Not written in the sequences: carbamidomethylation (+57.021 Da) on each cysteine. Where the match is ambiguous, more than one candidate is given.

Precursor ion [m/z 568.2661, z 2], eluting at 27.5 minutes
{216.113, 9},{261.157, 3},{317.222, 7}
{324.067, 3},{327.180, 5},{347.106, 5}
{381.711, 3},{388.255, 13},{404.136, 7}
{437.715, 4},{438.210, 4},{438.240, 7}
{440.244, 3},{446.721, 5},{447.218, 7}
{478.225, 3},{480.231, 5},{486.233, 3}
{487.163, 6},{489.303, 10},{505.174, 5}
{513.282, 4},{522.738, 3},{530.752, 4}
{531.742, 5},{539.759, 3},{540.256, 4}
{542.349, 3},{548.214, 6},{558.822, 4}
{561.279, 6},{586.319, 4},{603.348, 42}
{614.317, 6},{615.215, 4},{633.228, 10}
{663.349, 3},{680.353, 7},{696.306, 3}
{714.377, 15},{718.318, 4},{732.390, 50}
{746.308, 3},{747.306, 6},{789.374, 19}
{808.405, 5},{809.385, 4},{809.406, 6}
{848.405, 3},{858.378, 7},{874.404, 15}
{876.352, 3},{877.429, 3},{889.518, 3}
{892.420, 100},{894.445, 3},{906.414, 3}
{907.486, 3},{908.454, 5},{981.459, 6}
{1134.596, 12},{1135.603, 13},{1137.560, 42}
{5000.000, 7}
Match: GWCENTAGLK
Estimated confidence: very strong, 99%
Chemical formula: C48H74N14O16S | Matched intensity: 52% | Bonds covered: 7 of 9 | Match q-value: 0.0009 | Order taken from the database: G8-K10
Interpreted peaks: 216.11 [a2], 317.22 [y3], 388.26 [y4], 404.14 [b3], 437.72 [y8-18(2+)], 446.72 [y8(2+)], 489.30 [y5], 505.17 [internal-CENT], 530.75 [y9-18(2+)], 539.76 [y9(2+)], 540.26 [y9(2+) iso1], 586.32 [y6-17], 603.35 [y6], 714.38 [y7-18], 732.39 [y7], 874.40 [y8-18], 892.42 [y8]

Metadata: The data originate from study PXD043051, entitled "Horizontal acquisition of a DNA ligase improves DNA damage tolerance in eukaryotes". Sample: Adineta vaga. Conditions of this sample: material: whole animal soluble protein extract. Digested with trypsin. For these measurements the instrument was timsTOF Pro.